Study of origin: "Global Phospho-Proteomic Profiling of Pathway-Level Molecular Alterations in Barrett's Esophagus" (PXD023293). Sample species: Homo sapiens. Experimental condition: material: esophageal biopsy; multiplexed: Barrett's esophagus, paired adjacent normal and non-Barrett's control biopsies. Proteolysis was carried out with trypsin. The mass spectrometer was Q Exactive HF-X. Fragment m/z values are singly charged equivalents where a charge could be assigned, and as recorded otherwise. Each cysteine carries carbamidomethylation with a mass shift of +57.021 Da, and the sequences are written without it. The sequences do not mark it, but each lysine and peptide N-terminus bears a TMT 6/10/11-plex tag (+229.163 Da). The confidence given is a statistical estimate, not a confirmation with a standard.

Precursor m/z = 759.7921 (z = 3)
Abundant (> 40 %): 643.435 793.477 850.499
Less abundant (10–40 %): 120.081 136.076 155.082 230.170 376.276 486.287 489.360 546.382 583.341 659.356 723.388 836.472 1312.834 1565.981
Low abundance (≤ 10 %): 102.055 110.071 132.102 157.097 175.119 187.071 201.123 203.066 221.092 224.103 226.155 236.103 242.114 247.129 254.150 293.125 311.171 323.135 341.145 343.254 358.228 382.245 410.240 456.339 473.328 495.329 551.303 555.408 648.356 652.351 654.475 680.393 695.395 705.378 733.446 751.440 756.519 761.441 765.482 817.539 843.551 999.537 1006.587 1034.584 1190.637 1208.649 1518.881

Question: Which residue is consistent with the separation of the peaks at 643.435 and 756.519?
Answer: Gap 113.084: leucine or isoleucine (L/I), residue mass 113.084.

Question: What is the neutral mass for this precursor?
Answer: That works out to 2276.354 Da: (m/z − 1.00728) × 3.

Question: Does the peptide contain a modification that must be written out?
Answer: No, none to report.

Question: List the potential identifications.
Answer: QQPPLGPSSSLLSLPGLK
Est. probability: 0.99

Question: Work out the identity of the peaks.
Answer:
- int(GP), 155.082
- int(SL), 201.123
- int(GPS-H2O), 224.103
- whole tag, 230.170
- int(GPS), 242.114
- b1, 358.228
- y1, 376.276
- b2, 486.287
- y2, 489.360
- y3, 546.382
- b3, 583.341
- y4, 643.435
- b4, 680.393
- y5, 756.519
- a5, 765.482
- b5, 793.477
- y6, 843.551
- b6, 850.499
- a8, 1006.587
- b8, 1034.584
- b10-H2O, 1190.637
- b10, 1208.649

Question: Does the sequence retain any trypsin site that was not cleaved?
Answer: Missed cleavages: none.

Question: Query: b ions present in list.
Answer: b1, b2, b3, b4, b5, b6, b8 and b10.

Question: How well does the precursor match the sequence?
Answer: Theory gives m/z 759.7909; the error is then +1.5 ppm.